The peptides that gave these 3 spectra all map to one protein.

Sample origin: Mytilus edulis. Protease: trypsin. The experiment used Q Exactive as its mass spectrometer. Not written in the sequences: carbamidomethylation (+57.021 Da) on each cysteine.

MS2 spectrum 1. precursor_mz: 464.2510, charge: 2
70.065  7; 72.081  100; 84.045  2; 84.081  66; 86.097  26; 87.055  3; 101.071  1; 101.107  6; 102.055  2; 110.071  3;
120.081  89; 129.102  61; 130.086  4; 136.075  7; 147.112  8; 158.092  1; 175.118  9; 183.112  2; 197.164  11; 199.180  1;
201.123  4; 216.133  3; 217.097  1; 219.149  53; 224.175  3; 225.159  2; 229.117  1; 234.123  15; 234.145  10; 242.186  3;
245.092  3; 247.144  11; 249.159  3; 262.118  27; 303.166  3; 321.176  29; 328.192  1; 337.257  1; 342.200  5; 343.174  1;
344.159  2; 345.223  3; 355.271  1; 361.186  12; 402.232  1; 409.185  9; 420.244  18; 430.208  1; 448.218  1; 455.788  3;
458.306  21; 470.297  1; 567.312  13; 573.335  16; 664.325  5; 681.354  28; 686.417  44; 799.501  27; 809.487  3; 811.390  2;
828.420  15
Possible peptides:
1. VFNFVSSK - 99%
Peak labels:
- immonium V, 72.08
- immonium K-NH3, 84.08
- immonium N, 87.06
- immonium K, 101.11
- immonium F, 120.08
- y1-H2O, 129.10
- y1-NH3, 130.09
- y1, 147.11
- y2-H2O, 216.13
- a2, 219.15
- int. FN-CO, 234.12
- y2, 234.15
- b2, 247.14
- int. FN, 262.12
- y3-H2O, 303.17
- y3, 321.18
- b3-H2O, 343.17
- b3-NH3, 344.16
- b3, 361.19
- y4-H2O, 402.23
- int. FNF, 409.19
- y4, 420.24
- int. NFVS, 448.22
- y5, 567.31
- y6-NH3, 664.33
- y6, 681.35
- y7-NH3, 811.39
- y7, 828.42
Looks chimeric with: KLLDIVAR (2+, m/z 464.30): y1 175.12, b2 242.19, y3 345.22, b3 355.27, y4 458.31, b4 470.30, y5 573.34, y6 686.42, y7 799.50

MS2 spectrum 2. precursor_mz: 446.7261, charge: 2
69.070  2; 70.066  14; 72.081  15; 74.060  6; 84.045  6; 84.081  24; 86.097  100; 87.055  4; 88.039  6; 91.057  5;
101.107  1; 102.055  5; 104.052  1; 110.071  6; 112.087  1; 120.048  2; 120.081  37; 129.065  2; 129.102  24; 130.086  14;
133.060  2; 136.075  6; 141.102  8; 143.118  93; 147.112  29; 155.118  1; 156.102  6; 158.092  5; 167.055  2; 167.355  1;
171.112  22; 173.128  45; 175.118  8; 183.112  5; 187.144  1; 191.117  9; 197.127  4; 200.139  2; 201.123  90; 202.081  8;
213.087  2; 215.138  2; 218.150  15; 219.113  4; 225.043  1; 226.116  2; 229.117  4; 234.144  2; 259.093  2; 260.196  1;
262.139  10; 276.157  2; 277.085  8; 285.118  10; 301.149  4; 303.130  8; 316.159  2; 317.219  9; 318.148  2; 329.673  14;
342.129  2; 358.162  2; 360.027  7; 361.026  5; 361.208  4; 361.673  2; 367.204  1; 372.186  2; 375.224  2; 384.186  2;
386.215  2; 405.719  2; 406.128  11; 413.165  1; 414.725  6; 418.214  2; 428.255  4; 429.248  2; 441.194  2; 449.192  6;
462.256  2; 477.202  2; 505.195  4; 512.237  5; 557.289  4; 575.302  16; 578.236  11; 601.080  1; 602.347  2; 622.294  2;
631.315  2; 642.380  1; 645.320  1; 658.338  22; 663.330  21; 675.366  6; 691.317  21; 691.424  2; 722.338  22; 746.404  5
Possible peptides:
1. GLM[Oxidation]EEVAK - 99%
Peak labels:
- immonium V, 72.08
- immonium E-H2O, 84.05
- immonium K-NH3, 84.08
- immonium L/I, 86.10
- immonium K, 101.11
- immonium E, 102.06
- immonium M, 104.05
- y1-H2O, 129.10
- y1-NH3, 130.09
- a2, 143.12
- y1, 147.11
- b2, 171.11
- y2-H2O, 200.14
- y2-NH3, 201.12
- y2, 218.15
- int. EV, 229.12
- int. EE, 259.09
- int. M[Oxidation]E, 277.09
- y3, 317.22
- b3, 318.15
- y6-CH4SO^2+, 329.67
- int. EEV, 358.16
- y6^2+, 361.67
- y7-CH4SO^2+, 386.22
- int. M[Oxidation]EE, 406.13
- prec-CH4SO^2+, 414.73
- y7^2+, 418.21
- y4-H2O, 428.26
- int. M[Oxidation]EEV, 505.20
- b5-CH4SO, 512.24
- y5-H2O, 557.29
- y5, 575.30
- y6-CH4SO, 658.34
- y6, 722.34

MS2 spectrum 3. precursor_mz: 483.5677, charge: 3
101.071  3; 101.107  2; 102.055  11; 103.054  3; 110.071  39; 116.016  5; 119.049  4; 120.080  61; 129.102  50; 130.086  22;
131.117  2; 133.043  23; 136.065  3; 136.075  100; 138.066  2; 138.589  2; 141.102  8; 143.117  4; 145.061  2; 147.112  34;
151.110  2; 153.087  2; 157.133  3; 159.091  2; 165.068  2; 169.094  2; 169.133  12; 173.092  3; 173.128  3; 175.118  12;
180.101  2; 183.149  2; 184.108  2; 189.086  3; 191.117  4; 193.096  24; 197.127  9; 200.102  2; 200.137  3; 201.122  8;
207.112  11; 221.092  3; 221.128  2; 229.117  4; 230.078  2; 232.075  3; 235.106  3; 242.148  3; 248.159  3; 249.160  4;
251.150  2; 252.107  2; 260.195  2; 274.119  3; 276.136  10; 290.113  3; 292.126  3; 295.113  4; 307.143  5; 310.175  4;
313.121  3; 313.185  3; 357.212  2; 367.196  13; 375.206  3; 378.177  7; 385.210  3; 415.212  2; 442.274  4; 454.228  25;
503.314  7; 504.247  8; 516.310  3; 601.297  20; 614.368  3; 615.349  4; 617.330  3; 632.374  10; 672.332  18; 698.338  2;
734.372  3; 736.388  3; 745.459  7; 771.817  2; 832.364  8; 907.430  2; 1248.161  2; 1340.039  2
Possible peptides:
1. M[Oxidation]KVELCAFSGYK - 99%
Peak labels:
- immonium K, 101.11
- immonium E, 102.06
- immonium F, 120.08
- y1-H2O, 129.10
- y1-NH3, 130.09
- immonium C(cam), 133.04
- immonium Y, 136.08
- int. SG, 145.06
- y1, 147.11
- int. GY-CO, 193.10
- int. VE-CO, 201.12
- int. FS-CO, 207.11
- int. GY, 221.09
- int. VE, 229.12
- int. CA, 232.08
- int. FS, 235.11
- int. LC, 274.12
- b2, 276.14
- int. FSG, 292.13
- y2, 310.18
- int. KVE, 357.21
- y3, 367.20
- b3, 375.21
- y4, 454.23
- b4, 504.25
- y5, 601.30
- b5, 617.33
- y6, 672.33
- y7, 832.36

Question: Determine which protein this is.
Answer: Large ribosomal subunit protein eL24 (MEDL_51854, A0A8S3U0X8).

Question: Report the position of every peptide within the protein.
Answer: MKVELCAFSGYK (1-12), VFNFVSSK (28-35), GLMEEVAK (62-69).

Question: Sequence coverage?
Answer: Sequence coverage is 18% (28 of 154 residues).